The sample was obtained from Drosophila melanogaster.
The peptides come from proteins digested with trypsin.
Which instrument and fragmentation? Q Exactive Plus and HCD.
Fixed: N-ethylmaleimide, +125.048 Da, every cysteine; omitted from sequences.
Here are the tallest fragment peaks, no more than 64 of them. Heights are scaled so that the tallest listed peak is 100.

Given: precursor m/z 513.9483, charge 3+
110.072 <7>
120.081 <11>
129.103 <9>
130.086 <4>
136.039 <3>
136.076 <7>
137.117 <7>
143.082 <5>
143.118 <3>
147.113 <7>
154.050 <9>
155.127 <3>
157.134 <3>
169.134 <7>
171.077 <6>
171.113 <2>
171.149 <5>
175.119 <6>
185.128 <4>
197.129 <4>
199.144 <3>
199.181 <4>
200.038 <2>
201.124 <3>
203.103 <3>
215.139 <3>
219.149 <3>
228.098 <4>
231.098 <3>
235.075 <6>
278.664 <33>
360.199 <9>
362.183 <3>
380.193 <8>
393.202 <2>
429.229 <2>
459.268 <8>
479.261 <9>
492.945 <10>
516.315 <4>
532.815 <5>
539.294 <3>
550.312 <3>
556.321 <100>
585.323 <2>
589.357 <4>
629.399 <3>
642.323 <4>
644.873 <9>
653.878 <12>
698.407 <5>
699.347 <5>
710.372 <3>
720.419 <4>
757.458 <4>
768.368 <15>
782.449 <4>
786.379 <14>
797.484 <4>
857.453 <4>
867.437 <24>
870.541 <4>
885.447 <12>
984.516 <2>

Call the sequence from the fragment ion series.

The neutral mass calculated from the precursor m/z 513.9483 and charge 3+ is 1538.823 Da.

y ions: C-terminus first, starting mass water plus a proton (19.018):
y1 175.119: +156.101 = R
y3 360.199: +185.080 = a gap consistent with A + N, or G + Q
y4 459.268: +99.069 = V
y5 556.321: +97.053 = P
Subtracting the last y ion from MH+: 983.51 = an unassigned stretch

Here is the b series, read from the N-terminus and starting from a proton (1.007):
b(n) 380.193: +379.186 = an unassigned stretch
b(n) 479.261: +99.068 = V
b(n) 642.323: +163.062 = Y
b(n) 699.347: +57.024 = G
b(n) 786.379: +87.032 = S
b(n) 885.447: +99.068 = V
b(n) 984.516: +99.069 = V

Putting the steps together: [379.186]VYGSVVPV[185.080]R. This is not a full sequence.

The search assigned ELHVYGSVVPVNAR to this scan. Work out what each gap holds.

Gap 379.186 -> ELH (379.186)
Gap 185.080 -> NA (185.080)
Peptide mass: 1538.821 Da (calculated).

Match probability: 99%
Fragment annotation: 110.072 (immonium H); 136.076 (immonium Y); 169.134 (int VP-CO); 171.149 (int VV-CO); 175.119 (y1); 197.129 (int VP); 199.144 (int VV); 215.139 (a2); 278.664 (y5++); 360.199 (y3); 362.183 (b3-H2O); 380.193 (b3); 459.268 (y4); 479.261 (b4); 539.294 (y5-NH3); 556.321 (y5); 642.323 (b5); 699.347 (b6); 768.368 (b7-H2O); 786.379 (b7); 857.453 (a8); 867.437 (b8-H2O); 885.447 (b8); 984.516 (b9)